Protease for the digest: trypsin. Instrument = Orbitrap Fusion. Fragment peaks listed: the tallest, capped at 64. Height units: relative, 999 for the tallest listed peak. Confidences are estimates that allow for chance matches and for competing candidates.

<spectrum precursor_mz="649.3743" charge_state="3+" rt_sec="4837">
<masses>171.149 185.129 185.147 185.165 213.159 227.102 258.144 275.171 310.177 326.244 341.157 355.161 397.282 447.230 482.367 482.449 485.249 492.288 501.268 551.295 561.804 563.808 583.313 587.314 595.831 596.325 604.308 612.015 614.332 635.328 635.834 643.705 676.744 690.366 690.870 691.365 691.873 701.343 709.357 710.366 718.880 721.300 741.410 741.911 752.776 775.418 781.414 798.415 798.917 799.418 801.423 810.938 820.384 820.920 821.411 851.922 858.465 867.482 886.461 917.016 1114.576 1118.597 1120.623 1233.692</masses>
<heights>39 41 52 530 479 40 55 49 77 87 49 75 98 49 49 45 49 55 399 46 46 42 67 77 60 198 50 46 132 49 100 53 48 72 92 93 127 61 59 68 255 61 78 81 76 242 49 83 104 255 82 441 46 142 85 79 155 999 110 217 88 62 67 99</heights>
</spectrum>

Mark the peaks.
y2 +QK at 275.171, y4 +PE at 501.268, y8 at 886.461, y10 +DL at 1114.576, y12 2+ +HK at 690.366, y13 2+ +G at 718.880, y14 2+ +I at 775.418, y15 2+ +A at 810.938, y16 2+ +L at 867.482, y17 2+ +V at 917.016, b2 +IV at 213.159, b3 +L at 326.244, b4 +A at 397.282, y2-NH3 at 258.144, y13-NH3 2+ at 710.366, a2 at 185.165, p-NH3 3+ at 643.705, int LA at 185.129, int PE at 227.102, int PEQ at 355.161, y12 2+ 13C at 690.870

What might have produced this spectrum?
IVLAIGHKDLGTNLPEQK
Assignment confidence: 0.99

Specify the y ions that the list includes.
y2, y4, y8, y10, y12, y13, y14, y15, y16 and y17.